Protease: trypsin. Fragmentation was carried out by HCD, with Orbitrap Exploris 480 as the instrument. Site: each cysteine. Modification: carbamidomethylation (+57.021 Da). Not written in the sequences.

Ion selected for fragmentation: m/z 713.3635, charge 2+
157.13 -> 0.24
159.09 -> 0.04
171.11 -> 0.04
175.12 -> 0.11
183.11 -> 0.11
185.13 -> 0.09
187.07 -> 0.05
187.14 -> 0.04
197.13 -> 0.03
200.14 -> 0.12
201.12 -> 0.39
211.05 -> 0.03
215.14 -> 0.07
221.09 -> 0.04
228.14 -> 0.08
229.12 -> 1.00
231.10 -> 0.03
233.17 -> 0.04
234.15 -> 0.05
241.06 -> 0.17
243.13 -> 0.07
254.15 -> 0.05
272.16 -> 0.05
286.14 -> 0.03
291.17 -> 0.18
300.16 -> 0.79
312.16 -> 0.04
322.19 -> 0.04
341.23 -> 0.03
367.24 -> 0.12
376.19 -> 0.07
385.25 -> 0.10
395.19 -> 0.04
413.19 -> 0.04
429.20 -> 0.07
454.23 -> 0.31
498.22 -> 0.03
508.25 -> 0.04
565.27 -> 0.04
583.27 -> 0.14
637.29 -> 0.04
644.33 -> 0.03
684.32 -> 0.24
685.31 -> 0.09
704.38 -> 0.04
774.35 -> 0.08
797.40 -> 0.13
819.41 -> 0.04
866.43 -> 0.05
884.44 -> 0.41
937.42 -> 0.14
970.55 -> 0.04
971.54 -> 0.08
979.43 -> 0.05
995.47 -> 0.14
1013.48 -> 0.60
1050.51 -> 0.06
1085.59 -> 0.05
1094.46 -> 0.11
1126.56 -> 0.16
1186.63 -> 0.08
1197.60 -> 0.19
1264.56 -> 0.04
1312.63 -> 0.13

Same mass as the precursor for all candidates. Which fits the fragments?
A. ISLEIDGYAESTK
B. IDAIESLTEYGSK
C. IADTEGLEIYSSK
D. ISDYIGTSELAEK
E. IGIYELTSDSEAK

The answer is IDAIESLTEYGSK, option B. Looking at matched b and y ions, we get 2 for A, 13 for B, 5 for C, 2 for D and 2 for E.

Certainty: 99%
Peak annotations: 234.15 -> y2, 291.17 -> y3, 454.23 -> y4, 583.27 -> y5, 684.32 -> y6, 797.40 -> y7, 884.44 -> y8, 1013.48 -> y9, 1126.56 -> y10, 1197.60 -> y11, 1312.63 -> y12, 229.12 -> b2, 300.16 -> b3, 565.27 -> y5-H2O, 866.43 -> y8-H2O, 995.47 -> y9-H2O, 201.12 -> a2, 272.16 -> a3, 157.13 -> internal AI-CO, 185.13 -> internal AI, 187.07 -> internal DA, 187.14 -> internal LT-CO, 197.13 -> internal LT-H2O, 215.14 -> internal LT, 221.09 -> internal YG, 231.10 -> internal TE, 243.13 -> internal IE, 429.20 -> internal DAIE